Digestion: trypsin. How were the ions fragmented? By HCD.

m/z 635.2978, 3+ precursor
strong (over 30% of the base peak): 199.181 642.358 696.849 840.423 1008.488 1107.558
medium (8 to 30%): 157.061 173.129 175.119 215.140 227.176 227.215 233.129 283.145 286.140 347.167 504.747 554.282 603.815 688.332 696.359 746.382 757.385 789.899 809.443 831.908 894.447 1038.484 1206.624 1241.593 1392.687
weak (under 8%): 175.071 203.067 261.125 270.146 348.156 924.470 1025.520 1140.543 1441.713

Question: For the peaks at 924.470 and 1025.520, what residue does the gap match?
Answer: Delta = 101.050; match: threonine (T) (residue mass 101.048).

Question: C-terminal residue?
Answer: Lysine (K)

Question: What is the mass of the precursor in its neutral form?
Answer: 1902.872 Da. Working: subtract the proton mass 1.00728 from the m/z, then multiply by 3.

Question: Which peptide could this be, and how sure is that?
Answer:
#1 SDPYSLTDTDIEEYKK - 0.99

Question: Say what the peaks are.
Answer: [(696.359, "y5+"), (809.443, "y6+"), (924.470, "y7+"), (1025.520, "y8+"), (1140.543, "y9+"), (1241.593, "y10+"), (1441.713, "y12+"), (203.067, "b2+"), (1008.488, "y8-NH3+"), (504.747, "y8-NH3++"), (175.071, "a2+")]
Probable second peptide in the scan: LITSVGEVVNHDPVVGDR, charge 3, m/z 636.01; its peaks: y1+ 175.119, b2+ 227.176, y3+ 347.167, y6+ 642.358, y7+ 757.385, y8+ 894.447, y10+ 1107.558, y11+ 1206.624, y13+ 1392.687